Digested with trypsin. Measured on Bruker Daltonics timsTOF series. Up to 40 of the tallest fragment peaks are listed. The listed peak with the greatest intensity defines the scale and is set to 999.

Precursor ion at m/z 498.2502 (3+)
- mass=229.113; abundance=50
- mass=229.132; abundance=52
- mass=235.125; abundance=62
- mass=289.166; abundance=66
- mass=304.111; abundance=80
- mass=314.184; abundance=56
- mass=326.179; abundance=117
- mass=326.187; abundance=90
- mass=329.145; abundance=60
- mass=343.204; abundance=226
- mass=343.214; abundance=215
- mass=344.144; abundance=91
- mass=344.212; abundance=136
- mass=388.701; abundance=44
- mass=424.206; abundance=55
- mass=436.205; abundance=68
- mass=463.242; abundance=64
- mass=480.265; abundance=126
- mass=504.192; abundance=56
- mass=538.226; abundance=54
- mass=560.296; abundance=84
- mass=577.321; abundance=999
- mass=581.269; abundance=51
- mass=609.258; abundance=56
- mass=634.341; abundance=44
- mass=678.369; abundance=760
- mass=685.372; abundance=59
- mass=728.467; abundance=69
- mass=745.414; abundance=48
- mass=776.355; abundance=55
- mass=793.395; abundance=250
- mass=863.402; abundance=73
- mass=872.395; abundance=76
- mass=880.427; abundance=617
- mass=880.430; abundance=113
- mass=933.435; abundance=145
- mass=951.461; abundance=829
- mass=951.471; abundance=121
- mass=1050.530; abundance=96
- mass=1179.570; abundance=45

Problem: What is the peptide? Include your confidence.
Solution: VDVEVASDTPHPAR
Confidence: almost certain

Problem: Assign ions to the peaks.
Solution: y3+ 343.204 | y4+ 480.265 | y5+ 577.321 | y5++ 289.166 | y6+ 678.369 | y7+ 793.395 | y8+ 880.427 | y9+ 951.461 | y10+ 1050.530 | y11+ 1179.570 | y2-NH3+ 229.132 | y3-NH3+ 326.179 | y4-NH3+ 463.242 | y5-NH3+ 560.296 | y8-NH3+ 863.402 | internal-SDT 304.111 | internal-DVE 344.144

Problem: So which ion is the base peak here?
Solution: For m/z 577.321, the assignment is y5+: the last 5 residues (PHPAR), charge 1+.

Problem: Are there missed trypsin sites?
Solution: None present.